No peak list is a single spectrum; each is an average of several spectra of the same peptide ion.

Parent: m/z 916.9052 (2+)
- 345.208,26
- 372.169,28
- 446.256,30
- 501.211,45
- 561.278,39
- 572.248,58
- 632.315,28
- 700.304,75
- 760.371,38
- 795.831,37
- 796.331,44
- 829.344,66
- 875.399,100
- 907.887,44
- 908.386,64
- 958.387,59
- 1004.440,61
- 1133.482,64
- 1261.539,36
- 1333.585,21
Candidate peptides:
* LEEEAQEEN(+0.98)GAADTTPK - high, 99%
Modifications: deamidation on N9 | Elemental formula: C74H117N19O35 | Calculated mass: 1831.7959 Da | Matched intensity: 98% | Bonds covered: 12 of 16 | Residues whose order the peaks leave open: L1-E2, G10-A11, T15-K17
Interpreted peaks:
345.208  y3
446.256  y4
561.278  y5
632.315  y6
760.371  y8
875.399  y9
1004.440  y10
1133.482  y11
1261.539  y12
795.831  y15²⁺
372.169  b3
501.211  b4
572.248  b5
700.304  b6
829.344  b7
958.387  b8
907.887  precursor-H2O²⁺
908.386  precursor-NH3²⁺
796.331  y15²⁺ isotope

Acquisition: The sample was obtained from Zea mays. The fragmentation method was CID.